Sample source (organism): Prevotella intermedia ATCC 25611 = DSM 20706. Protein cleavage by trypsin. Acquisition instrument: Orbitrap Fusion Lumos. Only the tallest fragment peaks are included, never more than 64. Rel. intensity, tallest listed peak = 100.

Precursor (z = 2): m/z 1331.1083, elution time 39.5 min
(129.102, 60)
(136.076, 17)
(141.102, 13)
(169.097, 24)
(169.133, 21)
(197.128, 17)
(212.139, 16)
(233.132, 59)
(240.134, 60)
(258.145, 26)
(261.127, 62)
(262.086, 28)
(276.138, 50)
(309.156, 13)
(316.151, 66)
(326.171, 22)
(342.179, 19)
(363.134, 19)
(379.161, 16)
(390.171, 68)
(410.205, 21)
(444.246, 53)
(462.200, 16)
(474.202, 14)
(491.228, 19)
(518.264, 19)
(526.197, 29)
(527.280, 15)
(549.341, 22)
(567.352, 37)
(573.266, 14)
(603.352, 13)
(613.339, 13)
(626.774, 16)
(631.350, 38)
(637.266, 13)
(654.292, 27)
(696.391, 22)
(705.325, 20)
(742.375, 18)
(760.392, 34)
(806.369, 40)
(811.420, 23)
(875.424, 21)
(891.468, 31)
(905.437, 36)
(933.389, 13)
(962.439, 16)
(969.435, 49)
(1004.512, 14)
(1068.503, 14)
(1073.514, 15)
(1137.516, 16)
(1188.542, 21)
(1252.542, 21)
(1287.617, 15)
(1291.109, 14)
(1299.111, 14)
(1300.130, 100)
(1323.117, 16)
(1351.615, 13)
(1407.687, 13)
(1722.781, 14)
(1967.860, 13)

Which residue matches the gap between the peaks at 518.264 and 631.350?
The observed gap, 113.086, agrees with the residue mass of leucine or isoleucine (L/I), 113.084.

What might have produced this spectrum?
M(+15.99)IEKLEDFDDVQNVYTNM(+15.99)KPAE - high

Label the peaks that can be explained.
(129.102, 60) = none
(136.076, 17) = Y immonium
(141.102, 13) = none
(169.097, 24) = none
(169.133, 21) = none
(197.128, 17) = b2-64
(212.139, 16) = none
(233.132, 59) = a2
(240.134, 60) = none
(258.145, 26) = none
(261.127, 62) = b2
(262.086, 28) = none
(276.138, 50) = none
(309.156, 13) = none
(316.151, 66) = y3
(326.171, 22) = b3-64
(342.179, 19) = internal-VQN
(363.134, 19) = internal-TNM(+15.99)
(379.161, 16) = internal-YTN
(390.171, 68) = b3
(410.205, 21) = none
(444.246, 53) = y4
(462.200, 16) = none
(474.202, 14) = none
(491.228, 19) = internal-TNM(+15.99)K
(518.264, 19) = b4
(526.197, 29) = internal-YTNM(+15.99)
(527.280, 15) = y5-64
(549.341, 22) = none
(567.352, 37) = b5-64
(573.266, 14) = y5-18
(603.352, 13) = a5
(613.339, 13) = b5-18
(626.774, 16) = none
(631.350, 38) = b5
(637.266, 13) = none
(654.292, 27) = none
(696.391, 22) = b6-64
(705.325, 20) = y6
(742.375, 18) = b6-18
(760.392, 34) = b6
(806.369, 40) = y7
(811.420, 23) = b7-64
(875.424, 21) = b7
(891.468, 31) = none
(905.437, 36) = y8-64
(933.389, 13) = none
(962.439, 16) = none
(969.435, 49) = y8
(1004.512, 14) = y9-64
(1068.503, 14) = y9
(1073.514, 15) = b9-64
(1137.516, 16) = b9
(1188.542, 21) = b10-64
(1252.542, 21) = b10
(1287.617, 15) = b11-64
(1291.109, 14) = none
(1299.111, 14) = precursor-64^2
(1300.130, 100) = none
(1323.117, 16) = none
(1351.615, 13) = b11
(1407.687, 13) = none
(1722.781, 14) = none
(1967.860, 13) = none

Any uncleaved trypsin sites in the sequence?
Cleavage was missed after K4, for a total of 1.